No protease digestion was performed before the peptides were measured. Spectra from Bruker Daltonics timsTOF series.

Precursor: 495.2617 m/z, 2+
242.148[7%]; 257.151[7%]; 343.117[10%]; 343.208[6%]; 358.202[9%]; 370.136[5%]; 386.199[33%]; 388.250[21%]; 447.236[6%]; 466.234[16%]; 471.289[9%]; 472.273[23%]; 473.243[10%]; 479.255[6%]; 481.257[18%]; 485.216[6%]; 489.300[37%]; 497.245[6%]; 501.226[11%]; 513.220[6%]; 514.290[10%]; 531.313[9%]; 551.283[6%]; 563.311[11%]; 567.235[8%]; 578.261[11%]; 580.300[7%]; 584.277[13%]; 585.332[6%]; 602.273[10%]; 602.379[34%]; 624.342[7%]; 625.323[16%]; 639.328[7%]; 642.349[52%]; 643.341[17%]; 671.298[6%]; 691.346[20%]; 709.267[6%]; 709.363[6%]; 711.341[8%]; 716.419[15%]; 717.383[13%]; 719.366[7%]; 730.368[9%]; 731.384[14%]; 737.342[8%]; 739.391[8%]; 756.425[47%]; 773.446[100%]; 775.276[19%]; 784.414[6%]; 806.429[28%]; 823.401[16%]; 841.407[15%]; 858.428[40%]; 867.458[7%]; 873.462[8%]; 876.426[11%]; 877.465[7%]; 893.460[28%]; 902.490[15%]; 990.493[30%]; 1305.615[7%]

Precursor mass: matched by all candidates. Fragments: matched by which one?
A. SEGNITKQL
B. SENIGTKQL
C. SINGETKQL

Candidate A, SEGNITKQL.

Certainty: 99%
Marked peaks: 773.45 (y7), 756.43 (y7-17), 858.43 (b8), 489.30 (y4), 602.38 (y5), 386.20 (internal GNIT), 472.27 (y4-17), 388.25 (y3), 716.42 (y6), 902.49 (y8), 841.41 (b8-17), 501.23 (b5), 602.27 (b6), 471.29 (y4-18), 730.37 (b7), 358.20 (internal TKQ), 242.15 (y2-18), 370.14 (b4-18)